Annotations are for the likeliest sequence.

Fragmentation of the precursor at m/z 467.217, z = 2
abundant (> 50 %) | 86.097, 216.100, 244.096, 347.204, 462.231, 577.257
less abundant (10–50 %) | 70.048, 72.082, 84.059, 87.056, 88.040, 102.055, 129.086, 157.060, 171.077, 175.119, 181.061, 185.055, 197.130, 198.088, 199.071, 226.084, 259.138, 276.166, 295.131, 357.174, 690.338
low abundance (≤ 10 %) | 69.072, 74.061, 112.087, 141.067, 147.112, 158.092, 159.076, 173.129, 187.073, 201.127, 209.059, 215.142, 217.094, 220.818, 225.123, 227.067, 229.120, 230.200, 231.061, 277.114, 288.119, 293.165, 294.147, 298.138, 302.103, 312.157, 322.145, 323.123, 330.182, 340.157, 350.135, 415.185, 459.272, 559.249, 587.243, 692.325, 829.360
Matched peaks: 175.119: y1; 276.166: y2; 347.204: y3; 462.231: y4; 577.257: y5; 690.338: y6; 244.096: b2; 357.174: b3; 158.092: y1-NH3; 259.138: y2-NH3; 330.182: y3-NH3; 559.249: y5-H2O; 226.084: b2-H2O; 227.067: b2-NH3; 87.056: a1; 216.100: a2; 159.076: int(DA-CO); 187.073: int(DA); 229.120: int(ID); 231.061: int(DD); 288.119: int(DAT); 415.185: int(IDDA); 74.061: imm(T); 86.097: imm(L/I); 88.040: imm(D); 102.055: imm(E); 112.087: imm(R-NH3)
Ranking:
* NEIDDATR, 0.99
Mods: none; Matched intensity: 70%; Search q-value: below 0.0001; Protein: 4-alpha-glucanotransferase (malQ, P0A3Q0); Protein positions: 405-412; Taxon: Streptococcus pneumoniae; Neutral mass: 932.419 Da

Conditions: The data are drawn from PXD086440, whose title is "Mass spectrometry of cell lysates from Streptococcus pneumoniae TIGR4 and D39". The study covers Streptococcus pneumoniae TIGR4 and Streptococcus pneumoniae D39. The protein sample was treated with trypsin for digestion. Spectra from Q Exactive HF.